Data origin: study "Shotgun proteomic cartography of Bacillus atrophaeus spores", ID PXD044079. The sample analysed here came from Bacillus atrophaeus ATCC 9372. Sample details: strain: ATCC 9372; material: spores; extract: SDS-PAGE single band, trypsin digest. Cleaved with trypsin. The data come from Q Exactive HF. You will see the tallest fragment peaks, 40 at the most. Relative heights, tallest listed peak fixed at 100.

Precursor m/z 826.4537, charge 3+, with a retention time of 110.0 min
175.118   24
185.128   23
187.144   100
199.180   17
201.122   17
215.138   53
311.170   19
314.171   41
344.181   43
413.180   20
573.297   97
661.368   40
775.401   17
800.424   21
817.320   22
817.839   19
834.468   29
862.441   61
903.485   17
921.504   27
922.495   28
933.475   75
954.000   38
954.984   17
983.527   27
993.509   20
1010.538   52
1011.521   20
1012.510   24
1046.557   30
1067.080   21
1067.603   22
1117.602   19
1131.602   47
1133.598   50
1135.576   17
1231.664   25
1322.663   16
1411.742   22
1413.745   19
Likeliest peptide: LIEEHLVSPVNISIASNPEFLR
Estimated probability: 0.90
PTMs: none
Elemental formula: C112H181N29O34
Error: +2.7 ppm
Matched intensity: 33%
Observed mass: 2476.339 Da
Fragment matches:
| m/z | ion |
|---|---|
| 175.118 | y1 |
| 199.180 | a2 |
| 311.170 | int PVN |
| 661.368 | y5 |
| 775.401 | y6 |
| 834.468 | b7 |
| 862.441 | y7 |
| 903.485 | b8-H2O |
| 921.504 | b8 |
| 933.475 | y8 |
| 1046.557 | y9 |
| 1133.598 | y10 |
| 1231.664 | b11 |